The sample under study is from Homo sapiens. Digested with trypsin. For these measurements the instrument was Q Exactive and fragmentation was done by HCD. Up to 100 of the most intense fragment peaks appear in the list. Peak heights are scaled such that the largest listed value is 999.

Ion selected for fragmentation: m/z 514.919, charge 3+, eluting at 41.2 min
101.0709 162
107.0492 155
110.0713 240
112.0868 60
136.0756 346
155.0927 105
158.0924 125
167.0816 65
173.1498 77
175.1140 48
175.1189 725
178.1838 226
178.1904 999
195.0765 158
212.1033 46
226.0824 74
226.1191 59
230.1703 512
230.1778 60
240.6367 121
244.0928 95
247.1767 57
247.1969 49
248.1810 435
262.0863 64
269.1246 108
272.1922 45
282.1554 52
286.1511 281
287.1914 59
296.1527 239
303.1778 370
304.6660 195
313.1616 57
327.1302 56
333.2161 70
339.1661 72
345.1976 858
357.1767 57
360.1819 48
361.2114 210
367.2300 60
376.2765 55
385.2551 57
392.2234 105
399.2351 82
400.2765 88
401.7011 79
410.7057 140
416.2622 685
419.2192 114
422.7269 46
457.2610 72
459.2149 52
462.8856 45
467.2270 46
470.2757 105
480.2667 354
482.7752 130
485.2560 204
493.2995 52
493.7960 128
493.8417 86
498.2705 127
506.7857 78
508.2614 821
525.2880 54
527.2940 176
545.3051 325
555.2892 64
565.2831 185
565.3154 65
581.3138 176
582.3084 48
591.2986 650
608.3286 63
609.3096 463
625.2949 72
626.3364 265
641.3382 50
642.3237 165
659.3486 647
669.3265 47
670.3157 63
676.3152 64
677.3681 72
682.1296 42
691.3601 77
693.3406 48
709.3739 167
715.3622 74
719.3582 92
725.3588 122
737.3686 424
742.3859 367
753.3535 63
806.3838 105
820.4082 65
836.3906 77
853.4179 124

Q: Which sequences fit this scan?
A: (+229.16)-DYTQM(+15.99)NELQR
Reliability: 0.99

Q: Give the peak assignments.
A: immonium Q at 101.0709 | immonium R-NH3 at 112.0868 | immonium Y at 136.0756 | y(1)-NH3 at 158.0924 | y(1) at 175.1189 | internal NE-H2O at 226.0824 | whole tag at 230.1703 | internal NE at 244.0928 | internal M(+15.99)N at 262.0863 | y(2)-NH3 at 286.1511 | y(2) at 303.1778 | internal NEL-H2O at 339.1661 | b(1) at 345.1976 | internal NEL at 357.1767 | y(3)-NH3 at 399.2351 | y(3) at 416.2622 | y(7)-NH3++ at 459.2149 | a(2) at 480.2667 | b(2) at 508.2614 | y(4)-H2O at 527.2940 | y(4) at 545.3051 | a(3) at 581.3138 | b(3)-H2O at 591.2986 | b(3) at 609.3096 | y(5)-H2O at 641.3382 | y(5)-NH3 at 642.3237 | y(5) at 659.3486 | a(4) at 709.3739 | b(4)-H2O at 719.3582 | b(4) at 737.3686 | y(6)-CH4SO at 742.3859 | y(6) at 806.3838 | b(5)-CH4SO at 820.4082

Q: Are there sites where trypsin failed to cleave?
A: None present.

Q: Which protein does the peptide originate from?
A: Glutathione peroxidase 1 (GPX1, P07203), residues 55 to 64.

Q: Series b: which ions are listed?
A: b1, b2, b3 and b4.

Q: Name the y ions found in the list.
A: y1, y2, y3, y4, y5 and y6.